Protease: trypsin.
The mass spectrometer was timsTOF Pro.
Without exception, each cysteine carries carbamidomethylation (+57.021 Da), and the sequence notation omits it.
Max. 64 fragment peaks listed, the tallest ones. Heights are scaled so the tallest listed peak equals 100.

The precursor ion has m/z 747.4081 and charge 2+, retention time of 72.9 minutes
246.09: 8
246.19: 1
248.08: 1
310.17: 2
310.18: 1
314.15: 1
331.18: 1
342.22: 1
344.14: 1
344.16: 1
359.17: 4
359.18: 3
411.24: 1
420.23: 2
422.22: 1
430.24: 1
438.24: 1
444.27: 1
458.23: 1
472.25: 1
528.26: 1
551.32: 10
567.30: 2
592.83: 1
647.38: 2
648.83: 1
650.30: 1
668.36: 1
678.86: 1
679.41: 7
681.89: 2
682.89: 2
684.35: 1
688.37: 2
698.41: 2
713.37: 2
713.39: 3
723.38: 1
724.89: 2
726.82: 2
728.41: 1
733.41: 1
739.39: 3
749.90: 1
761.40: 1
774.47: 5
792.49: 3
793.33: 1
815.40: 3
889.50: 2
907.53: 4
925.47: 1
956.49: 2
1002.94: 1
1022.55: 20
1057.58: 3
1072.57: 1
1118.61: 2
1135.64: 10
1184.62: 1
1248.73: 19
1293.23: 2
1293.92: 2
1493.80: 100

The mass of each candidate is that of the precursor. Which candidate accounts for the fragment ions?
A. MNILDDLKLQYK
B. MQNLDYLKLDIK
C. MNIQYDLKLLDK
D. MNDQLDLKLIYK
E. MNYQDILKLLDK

Selected: A, MNILDDLKLQYK.

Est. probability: 99%
Identified fragments: y2 (310.18), y3 (438.24), y4 (551.32), y5 (679.41), y6 (792.49), y7 (907.53), y8 (1022.55), y9 (1135.64), y10 (1248.73), y11^2+ (681.89), b2 (246.09), b3 (359.18), b4 (472.25), b7 (815.40), b10 (1184.62), b10^2+ (592.83), y7-18 (889.50), y9-17 (1118.61), b8-18 (925.47), a3 (331.18), p (1493.80), int(LDD) (344.14)